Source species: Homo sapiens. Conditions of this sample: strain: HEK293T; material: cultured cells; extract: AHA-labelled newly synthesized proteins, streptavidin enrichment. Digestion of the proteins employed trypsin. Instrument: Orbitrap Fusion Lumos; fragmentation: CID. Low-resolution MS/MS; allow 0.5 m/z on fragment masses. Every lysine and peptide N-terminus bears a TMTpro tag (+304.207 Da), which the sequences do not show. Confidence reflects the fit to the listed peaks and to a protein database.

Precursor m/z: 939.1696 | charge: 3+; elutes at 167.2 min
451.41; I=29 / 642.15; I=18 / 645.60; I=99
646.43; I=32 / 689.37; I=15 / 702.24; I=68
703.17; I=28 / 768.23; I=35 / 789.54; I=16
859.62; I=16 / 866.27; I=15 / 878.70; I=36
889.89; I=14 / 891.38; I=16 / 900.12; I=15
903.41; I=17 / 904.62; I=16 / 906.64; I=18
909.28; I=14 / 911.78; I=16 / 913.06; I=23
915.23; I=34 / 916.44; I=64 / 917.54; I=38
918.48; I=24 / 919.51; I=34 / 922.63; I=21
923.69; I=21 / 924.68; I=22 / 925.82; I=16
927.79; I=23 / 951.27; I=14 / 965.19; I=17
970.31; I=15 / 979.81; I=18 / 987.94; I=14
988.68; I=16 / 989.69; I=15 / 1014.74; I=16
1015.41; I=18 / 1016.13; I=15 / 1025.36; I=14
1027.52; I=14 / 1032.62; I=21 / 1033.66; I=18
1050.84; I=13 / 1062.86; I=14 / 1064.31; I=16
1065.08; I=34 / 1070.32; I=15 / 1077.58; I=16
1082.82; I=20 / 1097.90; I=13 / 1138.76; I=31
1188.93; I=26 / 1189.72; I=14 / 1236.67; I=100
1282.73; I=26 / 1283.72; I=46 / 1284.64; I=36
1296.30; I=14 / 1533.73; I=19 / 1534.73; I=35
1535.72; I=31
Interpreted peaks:
y(6)	689.37
y(8) +AV	859.62
y(9) +G	916.44
y(13)	1282.73
y(13)++	642.15
b(7)	1032.62
b(11)	1533.73
b(14)++ +PVV	915.23
b(17)++ +AGA	1014.74
b(18)++ +V	1064.31
y(9) isotope	917.54
Peptide call: ILDDEAAQELMPVVAGAVFTLTAH - strong
Molecular formula: C120[13C]7H204N28[15N]2O39S
Error: +2.5 ppm
Intensity explained: 18%
Cleavages seen: 7 of 23
Observed mass: 2814.487 Da
Residues whose order the peaks leave open: I1-A7, Q8-M11, P12-V14, F19-H24